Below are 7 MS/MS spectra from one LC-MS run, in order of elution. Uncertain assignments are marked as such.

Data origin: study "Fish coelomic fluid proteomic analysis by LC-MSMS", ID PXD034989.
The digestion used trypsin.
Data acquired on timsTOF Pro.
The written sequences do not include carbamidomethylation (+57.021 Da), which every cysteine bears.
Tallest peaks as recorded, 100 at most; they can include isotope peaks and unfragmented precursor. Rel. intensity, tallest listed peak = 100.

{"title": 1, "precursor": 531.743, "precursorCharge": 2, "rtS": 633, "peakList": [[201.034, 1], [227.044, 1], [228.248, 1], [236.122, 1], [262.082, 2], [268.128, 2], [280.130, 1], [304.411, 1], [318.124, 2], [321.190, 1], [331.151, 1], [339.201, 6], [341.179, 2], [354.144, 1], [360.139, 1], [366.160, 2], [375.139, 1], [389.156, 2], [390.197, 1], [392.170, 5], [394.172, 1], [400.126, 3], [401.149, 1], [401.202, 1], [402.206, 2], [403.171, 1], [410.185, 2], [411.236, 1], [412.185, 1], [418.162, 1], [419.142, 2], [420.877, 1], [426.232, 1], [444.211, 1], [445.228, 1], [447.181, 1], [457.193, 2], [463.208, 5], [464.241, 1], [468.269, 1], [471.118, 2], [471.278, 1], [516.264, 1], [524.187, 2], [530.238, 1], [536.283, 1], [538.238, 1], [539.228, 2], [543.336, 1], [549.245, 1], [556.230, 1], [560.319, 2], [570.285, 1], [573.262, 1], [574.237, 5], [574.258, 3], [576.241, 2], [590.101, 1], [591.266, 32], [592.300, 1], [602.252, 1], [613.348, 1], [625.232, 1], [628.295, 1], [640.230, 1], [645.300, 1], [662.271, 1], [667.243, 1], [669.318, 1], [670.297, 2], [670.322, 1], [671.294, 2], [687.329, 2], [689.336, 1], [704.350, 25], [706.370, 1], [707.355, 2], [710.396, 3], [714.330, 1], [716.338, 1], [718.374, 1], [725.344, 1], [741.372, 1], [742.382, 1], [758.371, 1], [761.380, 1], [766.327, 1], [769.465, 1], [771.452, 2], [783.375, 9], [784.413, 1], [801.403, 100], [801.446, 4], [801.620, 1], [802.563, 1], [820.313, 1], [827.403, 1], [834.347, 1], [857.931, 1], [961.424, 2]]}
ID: TCPLQAGCR [0.99]
Order not fixed by the main ion series: G7-R9
Annotated peaks: 392.170 = y3 | 463.208 = y4 | 591.266 = y5 | 704.350 = y6 | 801.403 = y7 | 401.202 = y7++ | 961.424 = y8 | 262.082 = b2 | 318.124 = y2-NH3 | 375.139 = y3-NH3 | 574.237 = y5-NH3 | 687.329 = y6-NH3 | 339.201 = internal-PLQ

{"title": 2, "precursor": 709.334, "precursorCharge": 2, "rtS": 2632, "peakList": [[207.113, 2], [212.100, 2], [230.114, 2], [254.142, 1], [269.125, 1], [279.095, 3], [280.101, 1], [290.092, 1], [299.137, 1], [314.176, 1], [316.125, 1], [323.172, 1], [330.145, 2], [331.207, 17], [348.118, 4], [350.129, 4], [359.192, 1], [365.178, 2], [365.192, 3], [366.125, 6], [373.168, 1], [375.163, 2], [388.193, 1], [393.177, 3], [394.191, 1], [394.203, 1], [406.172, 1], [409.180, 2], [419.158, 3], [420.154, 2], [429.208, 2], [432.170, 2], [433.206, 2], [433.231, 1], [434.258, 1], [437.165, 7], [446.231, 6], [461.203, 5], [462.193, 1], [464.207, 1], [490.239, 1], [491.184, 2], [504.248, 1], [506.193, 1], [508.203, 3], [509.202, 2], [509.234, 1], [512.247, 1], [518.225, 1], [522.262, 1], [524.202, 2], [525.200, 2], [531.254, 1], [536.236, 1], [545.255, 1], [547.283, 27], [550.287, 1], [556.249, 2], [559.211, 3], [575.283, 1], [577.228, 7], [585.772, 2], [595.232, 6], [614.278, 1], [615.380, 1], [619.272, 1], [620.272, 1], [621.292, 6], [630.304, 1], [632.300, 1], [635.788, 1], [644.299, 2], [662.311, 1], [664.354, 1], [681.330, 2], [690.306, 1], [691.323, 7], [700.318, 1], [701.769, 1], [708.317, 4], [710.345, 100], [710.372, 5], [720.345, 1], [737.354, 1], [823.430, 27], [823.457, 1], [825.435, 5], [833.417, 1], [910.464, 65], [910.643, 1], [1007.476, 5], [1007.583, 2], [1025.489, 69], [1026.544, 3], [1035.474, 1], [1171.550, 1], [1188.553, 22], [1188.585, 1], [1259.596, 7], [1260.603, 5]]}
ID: ASAYDSIYTDGVR [0.99]
Order not fixed by the main ion series: A1-S2, I7-Y8, G11-R13
Annotated peaks: 331.207 = y3 | 446.231 = y4 | 547.283 = y5 | 823.430 = y7 | 910.464 = y8 | 1025.489 = y9 | 1188.553 = y10 | 1259.596 = y11 | 630.304 = y11++ | 230.114 = b3 | 393.177 = b4 | 508.203 = b5 | 595.232 = b6 | 429.208 = y4-NH3 | 1007.476 = y9-H2O | 504.248 = y9-H2O++ | 585.772 = y10-H2O++ | 621.292 = y11-H2O++ | 212.100 = b3-H2O | 375.163 = b4-H2O | 577.228 = b6-H2O | 690.306 = b7-H2O | 279.095 = internal-YD | 437.165 = internal-SAYD | 509.202 = b5 iso1 | 1260.603 = y11 iso1

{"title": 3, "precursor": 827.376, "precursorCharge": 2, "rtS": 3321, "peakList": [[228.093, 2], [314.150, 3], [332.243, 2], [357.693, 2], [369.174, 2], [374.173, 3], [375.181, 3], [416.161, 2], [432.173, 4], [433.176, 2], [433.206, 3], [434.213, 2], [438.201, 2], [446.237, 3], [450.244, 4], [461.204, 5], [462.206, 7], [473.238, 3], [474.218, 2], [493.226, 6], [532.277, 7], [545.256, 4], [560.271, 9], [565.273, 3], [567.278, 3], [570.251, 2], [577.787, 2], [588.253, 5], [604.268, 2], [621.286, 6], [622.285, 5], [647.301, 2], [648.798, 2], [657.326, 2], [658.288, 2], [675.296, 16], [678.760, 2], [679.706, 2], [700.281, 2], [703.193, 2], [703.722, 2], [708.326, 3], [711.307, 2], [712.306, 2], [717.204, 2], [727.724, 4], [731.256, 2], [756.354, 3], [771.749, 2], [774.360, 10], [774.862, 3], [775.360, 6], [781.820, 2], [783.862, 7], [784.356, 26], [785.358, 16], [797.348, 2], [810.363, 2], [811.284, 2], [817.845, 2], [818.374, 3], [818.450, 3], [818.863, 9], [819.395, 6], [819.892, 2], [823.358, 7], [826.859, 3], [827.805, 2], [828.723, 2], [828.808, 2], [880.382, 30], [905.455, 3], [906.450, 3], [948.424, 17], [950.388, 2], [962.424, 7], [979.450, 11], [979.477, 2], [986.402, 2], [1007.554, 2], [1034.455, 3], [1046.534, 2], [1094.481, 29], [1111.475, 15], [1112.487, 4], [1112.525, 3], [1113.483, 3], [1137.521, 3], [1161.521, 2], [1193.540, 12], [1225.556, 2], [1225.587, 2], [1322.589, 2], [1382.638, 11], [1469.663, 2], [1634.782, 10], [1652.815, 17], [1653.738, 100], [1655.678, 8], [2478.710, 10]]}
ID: SPFEVDVGMAQGDSSK [0.99]
Order not fixed by the main ion series: G12-K16
Annotated peaks: 493.226 = y5 | 621.286 = y6 | 823.358 = y8 | 880.382 = y9 | 979.450 = y10 | 1094.481 = y11 | 1193.540 = y12 | 1322.589 = y13 | 1469.663 = y14 | 783.862 = y15++ | 461.204 = b4 | 560.271 = b5 | 675.296 = b6 | 774.360 = b7 | 962.424 = b9 | 1161.521 = b11 | 604.268 = y6-NH3 | 432.173 = y9-NH3++ | 314.150 = b3-H2O | 756.354 = b7-H2O | 433.206 = a4 | 532.277 = a5 | 647.301 = a6 | 818.374 = parent-H2O++ | 818.863 = parent-NH3++ | 1653.738 = parent | 374.173 = internal-PFE | 473.238 = internal-PFEV | 434.213 = a4 iso1 | 775.360 = b7 iso1
Apparently also in the isolation window: ASSGEIYYGYDGAFR (2+), giving 450.244 = y4 | 545.256 = b6 | 565.273 = y5 | 785.358 = y7 | 948.424 = y8

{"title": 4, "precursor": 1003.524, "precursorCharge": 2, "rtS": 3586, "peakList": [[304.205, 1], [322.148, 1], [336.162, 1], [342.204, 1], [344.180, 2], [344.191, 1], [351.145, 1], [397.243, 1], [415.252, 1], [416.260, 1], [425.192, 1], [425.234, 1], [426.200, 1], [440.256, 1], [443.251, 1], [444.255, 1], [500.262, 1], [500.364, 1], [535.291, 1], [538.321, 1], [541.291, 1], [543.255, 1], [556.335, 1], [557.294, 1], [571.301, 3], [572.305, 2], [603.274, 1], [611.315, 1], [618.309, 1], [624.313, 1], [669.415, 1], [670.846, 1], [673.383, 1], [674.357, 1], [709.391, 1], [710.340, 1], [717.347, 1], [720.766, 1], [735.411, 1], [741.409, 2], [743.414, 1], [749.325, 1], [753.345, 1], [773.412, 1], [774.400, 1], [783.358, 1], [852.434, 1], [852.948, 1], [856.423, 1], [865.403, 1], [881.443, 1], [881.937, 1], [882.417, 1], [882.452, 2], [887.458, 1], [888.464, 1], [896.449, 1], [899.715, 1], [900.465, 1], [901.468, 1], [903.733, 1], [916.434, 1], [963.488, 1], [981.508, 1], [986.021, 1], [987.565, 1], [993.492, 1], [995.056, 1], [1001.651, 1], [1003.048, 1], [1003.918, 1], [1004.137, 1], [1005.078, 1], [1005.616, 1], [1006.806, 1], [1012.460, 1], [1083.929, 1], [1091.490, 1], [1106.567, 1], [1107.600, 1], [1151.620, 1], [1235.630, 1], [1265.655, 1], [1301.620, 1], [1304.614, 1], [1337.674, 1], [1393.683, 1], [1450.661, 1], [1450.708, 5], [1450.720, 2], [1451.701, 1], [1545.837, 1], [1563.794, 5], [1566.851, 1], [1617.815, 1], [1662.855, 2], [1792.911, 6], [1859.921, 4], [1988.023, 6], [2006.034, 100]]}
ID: TIEVIGGTELHDAVMHGVK [0.90]
Order not fixed by the main ion series: T1-I2, G7-T8, A13-V14, G17-V18
Annotated peaks: 440.256 = y4 | 571.301 = y5 | 741.409 = y7 | 856.423 = y8 | 993.492 = y9 | 1106.567 = y10 | 1235.630 = y11 | 618.309 = y11++ | 1393.683 = y13 | 1450.708 = y14 | 1563.794 = y15 | 1662.855 = y16 | 896.449 = y17++ | 344.180 = b3 | 443.251 = b4 | 556.335 = b5 | 900.465 = b9 | 1265.655 = b12 | 852.434 = b16++ | 1859.921 = b18 | 717.347 = y14-NH3++ | 887.458 = y17-H2O++ | 425.234 = b4-H2O | 538.321 = b5-H2O | 882.452 = b9-H2O | 624.313 = b12-H2O++ | 415.252 = a4 | 2006.034 = parent | 572.305 = y5 iso1 | 901.468 = b9 iso1 | 1451.701 = y14 iso1

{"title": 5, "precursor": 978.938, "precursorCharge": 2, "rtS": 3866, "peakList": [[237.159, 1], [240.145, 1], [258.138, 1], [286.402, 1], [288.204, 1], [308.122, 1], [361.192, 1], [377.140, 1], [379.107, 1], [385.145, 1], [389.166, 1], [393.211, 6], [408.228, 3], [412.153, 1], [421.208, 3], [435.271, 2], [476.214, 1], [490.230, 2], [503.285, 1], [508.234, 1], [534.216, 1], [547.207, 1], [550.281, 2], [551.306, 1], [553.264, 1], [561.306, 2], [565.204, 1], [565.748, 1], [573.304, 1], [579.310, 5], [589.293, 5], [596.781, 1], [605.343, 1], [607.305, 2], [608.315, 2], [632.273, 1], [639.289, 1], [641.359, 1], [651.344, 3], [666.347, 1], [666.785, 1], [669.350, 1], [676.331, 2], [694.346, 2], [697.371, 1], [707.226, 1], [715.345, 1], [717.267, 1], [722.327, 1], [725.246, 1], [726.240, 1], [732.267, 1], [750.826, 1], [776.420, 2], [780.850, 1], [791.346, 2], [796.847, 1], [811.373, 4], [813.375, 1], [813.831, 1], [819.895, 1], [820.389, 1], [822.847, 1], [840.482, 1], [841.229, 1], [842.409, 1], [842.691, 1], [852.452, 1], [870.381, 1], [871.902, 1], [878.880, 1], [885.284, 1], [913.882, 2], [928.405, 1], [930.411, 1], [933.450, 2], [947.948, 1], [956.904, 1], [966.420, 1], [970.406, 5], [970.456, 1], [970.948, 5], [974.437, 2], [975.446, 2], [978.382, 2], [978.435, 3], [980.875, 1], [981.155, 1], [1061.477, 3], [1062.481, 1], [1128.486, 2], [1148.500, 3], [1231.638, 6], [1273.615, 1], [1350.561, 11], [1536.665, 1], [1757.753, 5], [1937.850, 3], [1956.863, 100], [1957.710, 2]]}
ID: LSGYSVSDSSYCTDFIR [0.99]
Order not fixed by the main ion series: L1-S2, G3-Y4, T13-D14, I16-R17
Annotated peaks: 288.204 = y2 | 435.271 = y3 | 651.344 = y5 | 811.373 = y6 | 974.437 = y7 | 1061.477 = y8 | 1148.500 = y9 | 632.273 = y10++ | 1350.561 = y11 | 1536.665 = y13 | 878.880 = y15++ | 421.208 = b4 | 508.234 = b5 | 607.305 = b6 | 694.346 = b7 | 565.748 = y9-H2O++ | 666.785 = y11-H2O++ | 913.882 = y16-NH3++ | 490.230 = b5-H2O | 589.293 = b6-H2O | 676.331 = b7-H2O | 791.346 = b8-H2O | 1128.486 = b11-H2O | 393.211 = a4 | 579.310 = a6 | 666.347 = a7 | 970.406 = parent-NH3++ | 1956.863 = parent | 308.122 = internal-SGY | 389.166 = internal-SVSD | 975.446 = y7 iso1 | 1062.481 = y8 iso1

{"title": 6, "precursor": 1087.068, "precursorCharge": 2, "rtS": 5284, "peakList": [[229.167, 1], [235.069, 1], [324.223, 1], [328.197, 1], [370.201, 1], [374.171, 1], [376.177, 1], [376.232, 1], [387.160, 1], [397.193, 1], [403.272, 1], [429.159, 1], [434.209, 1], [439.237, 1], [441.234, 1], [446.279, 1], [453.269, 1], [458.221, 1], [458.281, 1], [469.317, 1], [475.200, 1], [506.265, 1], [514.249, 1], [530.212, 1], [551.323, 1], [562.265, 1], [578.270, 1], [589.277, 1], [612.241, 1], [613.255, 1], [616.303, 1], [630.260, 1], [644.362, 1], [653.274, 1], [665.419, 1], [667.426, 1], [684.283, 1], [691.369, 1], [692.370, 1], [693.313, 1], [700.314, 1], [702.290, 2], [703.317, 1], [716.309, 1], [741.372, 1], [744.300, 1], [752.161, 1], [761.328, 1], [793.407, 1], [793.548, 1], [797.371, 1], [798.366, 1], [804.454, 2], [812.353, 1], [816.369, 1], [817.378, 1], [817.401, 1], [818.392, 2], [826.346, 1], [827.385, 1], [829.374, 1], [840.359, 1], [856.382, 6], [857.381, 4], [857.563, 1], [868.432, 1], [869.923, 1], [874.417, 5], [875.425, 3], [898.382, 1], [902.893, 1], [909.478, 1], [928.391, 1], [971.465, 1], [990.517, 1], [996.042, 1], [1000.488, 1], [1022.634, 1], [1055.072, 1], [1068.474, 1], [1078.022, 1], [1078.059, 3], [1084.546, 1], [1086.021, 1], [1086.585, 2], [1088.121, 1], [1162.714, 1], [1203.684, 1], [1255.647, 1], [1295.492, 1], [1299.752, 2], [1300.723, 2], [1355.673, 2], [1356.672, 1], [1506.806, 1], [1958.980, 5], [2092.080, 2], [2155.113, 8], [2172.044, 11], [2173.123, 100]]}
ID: QGGLGSM[+15.9949]NIPLVADLTQSISR [0.60]
Annotated peaks: 691.369 = y6 | 804.454 = y7 | 990.517 = y9 | 1299.752 = y12 | 909.478 = y17++ | 761.328 = b8 | 874.417 = b9 | 971.465 = b10 | 1084.546 = b11 | 630.260 = b7-NH3 | 744.300 = b8-NH3 | 856.382 = b9-H2O | 1055.072 = parent-CH4SO++ | 1078.059 = parent-H2O++ | 2173.123 = parent | 692.370 = y6 iso1 | 857.381 = b9-H2O iso1 | 875.425 = b9 iso1

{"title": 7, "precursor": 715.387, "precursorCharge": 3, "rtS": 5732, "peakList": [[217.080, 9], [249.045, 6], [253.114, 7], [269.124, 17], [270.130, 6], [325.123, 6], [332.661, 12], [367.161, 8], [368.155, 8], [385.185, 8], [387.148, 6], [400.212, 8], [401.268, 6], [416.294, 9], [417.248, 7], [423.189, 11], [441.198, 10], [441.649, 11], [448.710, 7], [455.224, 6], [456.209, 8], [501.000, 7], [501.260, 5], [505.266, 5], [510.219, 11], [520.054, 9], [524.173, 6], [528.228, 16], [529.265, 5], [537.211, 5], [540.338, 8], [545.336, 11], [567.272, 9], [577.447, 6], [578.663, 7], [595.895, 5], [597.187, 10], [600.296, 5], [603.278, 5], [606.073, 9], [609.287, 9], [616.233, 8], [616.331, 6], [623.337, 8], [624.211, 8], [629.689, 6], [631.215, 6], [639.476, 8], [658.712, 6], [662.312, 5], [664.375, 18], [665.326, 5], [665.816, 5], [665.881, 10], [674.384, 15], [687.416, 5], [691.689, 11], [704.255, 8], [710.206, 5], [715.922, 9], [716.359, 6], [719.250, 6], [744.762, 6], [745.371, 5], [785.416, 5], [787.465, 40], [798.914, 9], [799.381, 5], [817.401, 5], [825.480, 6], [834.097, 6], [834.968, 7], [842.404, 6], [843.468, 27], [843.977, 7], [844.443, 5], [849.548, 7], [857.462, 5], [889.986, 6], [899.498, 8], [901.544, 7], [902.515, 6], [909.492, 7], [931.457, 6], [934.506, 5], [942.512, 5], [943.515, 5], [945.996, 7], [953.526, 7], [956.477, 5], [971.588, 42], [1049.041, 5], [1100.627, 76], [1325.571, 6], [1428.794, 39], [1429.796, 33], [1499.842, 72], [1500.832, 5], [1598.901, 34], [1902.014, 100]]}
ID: EISESVATNIEALIEELRK [0.99]
Order not fixed by the main ion series: E1-I2, S3-E4, N9-I10, A12-L13, L17-K19
Annotated peaks: 416.294 = y3 | 545.336 = y4 | 674.384 = y5 | 787.465 = y6 | 971.588 = y8 | 1100.627 = y9 | 664.375 = y11++ | 1428.794 = y12 | 1499.842 = y13 | 1598.901 = y14 | 843.468 = y15++ | 1902.014 = y17 | 817.401 = b8 | 834.968 = y15-NH3++ | 899.498 = y16-NH3++ | 942.512 = y17-H2O++ | 441.198 = b4-H2O | 528.228 = b5-H2O | 799.381 = b8-H2O | 217.080 = internal-SE | 843.977 = y15++ iso1 | 1429.796 = y12 iso1